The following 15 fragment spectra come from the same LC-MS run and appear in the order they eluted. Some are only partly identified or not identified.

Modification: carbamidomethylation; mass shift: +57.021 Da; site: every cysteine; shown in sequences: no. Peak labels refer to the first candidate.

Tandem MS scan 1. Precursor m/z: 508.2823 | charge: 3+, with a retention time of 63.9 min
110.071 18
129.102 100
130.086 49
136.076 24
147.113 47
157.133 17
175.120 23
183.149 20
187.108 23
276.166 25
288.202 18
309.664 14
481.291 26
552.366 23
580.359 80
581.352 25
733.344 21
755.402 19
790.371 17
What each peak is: no assignments
ID: none found

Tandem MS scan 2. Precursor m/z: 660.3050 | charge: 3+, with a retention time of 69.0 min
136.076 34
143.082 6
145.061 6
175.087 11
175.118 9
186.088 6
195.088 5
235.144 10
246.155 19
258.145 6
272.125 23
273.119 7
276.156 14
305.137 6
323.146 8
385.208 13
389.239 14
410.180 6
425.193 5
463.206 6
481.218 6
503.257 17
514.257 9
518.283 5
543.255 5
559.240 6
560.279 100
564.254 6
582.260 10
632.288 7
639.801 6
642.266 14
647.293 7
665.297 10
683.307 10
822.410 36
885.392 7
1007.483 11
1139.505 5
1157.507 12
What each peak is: no assignments
ID: unknown

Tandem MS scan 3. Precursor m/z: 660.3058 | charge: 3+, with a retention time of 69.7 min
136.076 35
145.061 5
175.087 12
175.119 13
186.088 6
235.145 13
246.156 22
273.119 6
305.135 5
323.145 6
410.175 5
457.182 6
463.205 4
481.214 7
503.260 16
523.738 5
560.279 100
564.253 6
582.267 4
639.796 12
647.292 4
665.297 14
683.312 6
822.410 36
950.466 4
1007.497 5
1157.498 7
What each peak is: no assignments
ID: no confident match

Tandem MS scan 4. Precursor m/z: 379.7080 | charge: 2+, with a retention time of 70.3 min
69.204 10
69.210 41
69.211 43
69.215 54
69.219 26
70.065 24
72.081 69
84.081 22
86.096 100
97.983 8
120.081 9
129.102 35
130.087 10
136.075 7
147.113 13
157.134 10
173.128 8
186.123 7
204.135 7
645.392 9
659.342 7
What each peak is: no assignments
ID: none found

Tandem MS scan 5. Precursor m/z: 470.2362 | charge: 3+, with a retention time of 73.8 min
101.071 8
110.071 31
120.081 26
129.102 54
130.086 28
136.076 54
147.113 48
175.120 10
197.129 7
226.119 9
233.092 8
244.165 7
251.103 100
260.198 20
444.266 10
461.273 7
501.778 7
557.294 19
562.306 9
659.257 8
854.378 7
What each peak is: no assignments
ID: no confident match

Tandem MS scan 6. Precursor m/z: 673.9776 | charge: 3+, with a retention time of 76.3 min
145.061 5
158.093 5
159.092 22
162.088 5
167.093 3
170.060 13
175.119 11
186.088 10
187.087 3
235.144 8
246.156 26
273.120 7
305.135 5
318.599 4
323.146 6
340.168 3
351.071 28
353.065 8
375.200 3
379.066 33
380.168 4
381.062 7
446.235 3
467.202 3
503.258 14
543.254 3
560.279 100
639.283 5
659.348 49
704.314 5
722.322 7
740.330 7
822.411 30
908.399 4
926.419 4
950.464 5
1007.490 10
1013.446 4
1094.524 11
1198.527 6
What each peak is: no assignments
ID: no reliable match

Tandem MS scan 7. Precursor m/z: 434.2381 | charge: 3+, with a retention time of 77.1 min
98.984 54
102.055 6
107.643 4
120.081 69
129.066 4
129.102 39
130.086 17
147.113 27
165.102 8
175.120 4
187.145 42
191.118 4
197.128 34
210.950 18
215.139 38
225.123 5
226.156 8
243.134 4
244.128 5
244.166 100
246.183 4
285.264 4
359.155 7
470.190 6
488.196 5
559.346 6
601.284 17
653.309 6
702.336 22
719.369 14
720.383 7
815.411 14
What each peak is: no assignments
ID: none found

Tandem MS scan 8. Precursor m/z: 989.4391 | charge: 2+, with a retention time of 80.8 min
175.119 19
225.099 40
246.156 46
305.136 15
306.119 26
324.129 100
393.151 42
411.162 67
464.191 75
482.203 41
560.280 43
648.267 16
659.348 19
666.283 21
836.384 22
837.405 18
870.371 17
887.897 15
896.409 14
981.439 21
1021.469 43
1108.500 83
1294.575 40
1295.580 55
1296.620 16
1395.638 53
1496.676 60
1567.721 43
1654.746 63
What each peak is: no assignments
ID: unknown

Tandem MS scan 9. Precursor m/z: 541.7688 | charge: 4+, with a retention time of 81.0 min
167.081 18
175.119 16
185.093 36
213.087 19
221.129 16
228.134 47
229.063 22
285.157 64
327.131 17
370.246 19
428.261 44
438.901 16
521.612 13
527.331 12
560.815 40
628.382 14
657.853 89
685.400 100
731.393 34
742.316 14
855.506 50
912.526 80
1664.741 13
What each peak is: no assignments
ID: not identified

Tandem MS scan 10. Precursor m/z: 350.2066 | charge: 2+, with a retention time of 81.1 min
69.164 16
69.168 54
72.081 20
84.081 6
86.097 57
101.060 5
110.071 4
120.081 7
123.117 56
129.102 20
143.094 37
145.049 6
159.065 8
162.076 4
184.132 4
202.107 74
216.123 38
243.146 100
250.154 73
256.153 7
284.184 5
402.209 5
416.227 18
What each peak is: no assignments
ID: no reliable match

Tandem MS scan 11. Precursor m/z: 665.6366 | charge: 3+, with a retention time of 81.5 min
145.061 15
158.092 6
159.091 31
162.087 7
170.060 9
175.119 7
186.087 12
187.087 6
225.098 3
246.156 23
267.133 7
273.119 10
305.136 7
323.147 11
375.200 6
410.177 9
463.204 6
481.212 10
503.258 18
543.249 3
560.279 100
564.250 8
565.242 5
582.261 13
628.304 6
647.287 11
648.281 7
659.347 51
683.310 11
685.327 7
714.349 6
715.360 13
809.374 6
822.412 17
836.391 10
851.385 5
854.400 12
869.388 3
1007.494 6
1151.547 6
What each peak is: no assignments
ID: none found

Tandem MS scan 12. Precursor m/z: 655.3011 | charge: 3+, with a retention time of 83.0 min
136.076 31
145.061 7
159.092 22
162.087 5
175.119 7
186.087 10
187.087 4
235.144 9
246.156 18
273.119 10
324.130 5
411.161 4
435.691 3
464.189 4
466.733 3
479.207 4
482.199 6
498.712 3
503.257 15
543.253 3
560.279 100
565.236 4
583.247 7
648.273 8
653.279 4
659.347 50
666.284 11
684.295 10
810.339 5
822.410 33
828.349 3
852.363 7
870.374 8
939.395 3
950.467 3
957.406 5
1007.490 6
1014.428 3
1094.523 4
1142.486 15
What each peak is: no assignments
ID: no peptide assigned

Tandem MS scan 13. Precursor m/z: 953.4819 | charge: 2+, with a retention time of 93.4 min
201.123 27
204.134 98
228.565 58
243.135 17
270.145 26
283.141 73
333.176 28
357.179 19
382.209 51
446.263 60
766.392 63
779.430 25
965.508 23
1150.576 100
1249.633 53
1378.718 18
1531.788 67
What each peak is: no assignments
ID: no peptide assigned

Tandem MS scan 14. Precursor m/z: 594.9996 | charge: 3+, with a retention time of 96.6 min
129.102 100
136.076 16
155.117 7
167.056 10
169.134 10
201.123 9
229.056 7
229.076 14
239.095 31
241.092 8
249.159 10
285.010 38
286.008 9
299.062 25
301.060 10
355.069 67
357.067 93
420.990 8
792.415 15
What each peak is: no assignments
ID: not identified

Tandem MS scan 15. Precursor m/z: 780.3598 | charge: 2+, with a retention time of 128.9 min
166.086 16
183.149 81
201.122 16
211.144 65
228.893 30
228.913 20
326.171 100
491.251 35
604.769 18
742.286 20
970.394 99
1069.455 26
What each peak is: 166.086 [y1]; 183.149 [int PL-CO]; 201.122 [a2]; 211.144 [int PL]; 326.171 [int PLD]; 491.251 [y4]; 742.286 [b6]; 970.394 [b8]; 1069.455 [b9]
ID: DLTHCDIDVPLDF (likely)

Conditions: In terms of species, the sample is from Caenorhabditis elegans. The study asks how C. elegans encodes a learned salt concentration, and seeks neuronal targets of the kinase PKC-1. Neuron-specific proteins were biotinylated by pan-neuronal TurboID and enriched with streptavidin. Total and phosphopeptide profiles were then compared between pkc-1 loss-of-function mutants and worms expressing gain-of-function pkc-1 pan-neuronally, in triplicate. Sample details: material: whole animals, neuronal proteins labelled by TurboID; genotype: pkc-1(nj3) loss of function; pan-neuronal TurboID; time: young adult; extract: streptavidin-enriched proteins, total peptides. Proteins were cut into peptides with trypsin. The peptide ions were fragmented by HCD; the mass spectrometer was Q Exactive HF.